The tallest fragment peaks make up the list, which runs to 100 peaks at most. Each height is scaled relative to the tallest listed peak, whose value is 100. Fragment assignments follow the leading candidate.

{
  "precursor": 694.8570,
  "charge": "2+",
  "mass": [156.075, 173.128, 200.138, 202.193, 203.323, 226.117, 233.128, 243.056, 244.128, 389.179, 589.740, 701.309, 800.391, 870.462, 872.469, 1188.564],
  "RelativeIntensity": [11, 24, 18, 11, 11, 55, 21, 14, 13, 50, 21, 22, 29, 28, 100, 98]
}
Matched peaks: 872.469: y7, 389.179: b4
Ranking:
#1 SVMAQQANIDRR | 60%
Observed mass: 1387.699 Da

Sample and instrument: This sample is of Homo sapiens origin. Conditions of this sample: strain: HCT116; material: cells; treatment: doxorubicin and biotin; dose: doxorubicin 1 µM; biotin 50 µM; time: 24 h; medium: McCoy's 5A with dialyzed FBS; extract: streptavidin enrichment of biotinylated proteins. Cleaved with trypsin. The instrument in this experiment was Q Exactive. The software merged each recognised isotope cluster into one peak at charge 1.